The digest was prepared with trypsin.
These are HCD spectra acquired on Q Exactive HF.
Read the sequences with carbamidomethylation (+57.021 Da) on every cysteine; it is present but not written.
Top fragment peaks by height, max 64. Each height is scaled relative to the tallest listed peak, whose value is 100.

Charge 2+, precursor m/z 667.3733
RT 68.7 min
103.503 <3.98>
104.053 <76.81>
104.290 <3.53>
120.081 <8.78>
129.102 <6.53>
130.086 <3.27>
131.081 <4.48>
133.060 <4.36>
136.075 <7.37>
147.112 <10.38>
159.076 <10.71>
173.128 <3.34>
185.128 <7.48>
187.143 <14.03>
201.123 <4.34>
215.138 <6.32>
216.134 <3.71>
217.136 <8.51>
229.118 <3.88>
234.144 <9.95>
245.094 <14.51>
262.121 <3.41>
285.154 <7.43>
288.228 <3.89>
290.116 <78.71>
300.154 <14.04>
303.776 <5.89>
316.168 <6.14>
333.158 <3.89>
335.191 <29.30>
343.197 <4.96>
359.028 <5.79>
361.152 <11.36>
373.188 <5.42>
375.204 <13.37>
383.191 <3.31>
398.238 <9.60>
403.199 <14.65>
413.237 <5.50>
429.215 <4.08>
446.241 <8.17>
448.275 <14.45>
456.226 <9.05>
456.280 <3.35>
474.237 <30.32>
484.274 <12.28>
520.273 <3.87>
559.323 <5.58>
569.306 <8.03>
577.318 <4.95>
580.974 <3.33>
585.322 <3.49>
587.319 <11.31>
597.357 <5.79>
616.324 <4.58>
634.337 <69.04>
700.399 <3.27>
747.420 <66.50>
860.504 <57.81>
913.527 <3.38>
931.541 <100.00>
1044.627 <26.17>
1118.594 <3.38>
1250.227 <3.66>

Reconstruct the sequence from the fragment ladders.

The 2+ precursor at m/z 667.3733 corresponds to a neutral mass of 1332.732 Da.

y-ion series, C-terminus onward, starting at 19.018 (water plus a proton):
y1 147.112: +128.094 = K
y2 234.144: +87.032 = S
y3 335.191: +101.047 = T
y4 448.275: +113.084 = L/I
y5 577.318: +129.043 = E
y6 634.337: +57.019 = G
y7 747.420: +113.083 = L/I
y8 860.504: +113.084 = L/I
y9 931.541: +71.037 = A
y10 1044.627: +113.086 = L/I
Delta (MH+ - last y): 289.11 = an unresolved gap

Beginning at a proton (1.007), read the b ions from the N-terminus:
b2 159.076: +158.069 = a mass that would fit A + S, or G + T
b3 290.116: +131.040 = M
b4 403.199: +113.083 = L/I
b5 474.237: +71.038 = A
b6 587.319: +113.082 = L/I
b7 700.399: +113.080 = L/I

Sequence with mass gaps: {158.069}MLALLGELTSK. L stands for leucine or isoleucine, which have the same mass.

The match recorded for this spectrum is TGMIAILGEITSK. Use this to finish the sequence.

TG accounts for the 158.069 gap (calc. 158.069).
The whole peptide comes to 1332.732 Da, against 1332.732 measured.

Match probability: 99%
Interpreted peaks:
  931.541 y9
  290.116 b3
  104.053 Imm-M
  634.337 y6
  747.420 y7
  860.504 y8
  474.237 b5
  335.191 y3
  1044.627 y10
  403.199 b4
  448.275 y4
  300.154 LGE internal
  187.143 IT-CO internal
  375.204 a4
  587.319 b6
  159.076 b2
  147.112 y1
  234.144 y2
  456.226 b5-H2O
  446.241 a5
  569.306 b6-H2O
  185.128 IA internal
  129.102 y1-H2O
  215.138 IT internal
  316.168 MIA internal
  559.323 a6
  413.237 ILGE internal
  373.188 GMIA internal
  577.318 y5
  616.324 y6-H2O
  131.081 a2
  216.134 y2-H2O
  262.121 a3
  913.527 y9-H2O
  130.086 y1-NH3
  700.399 b7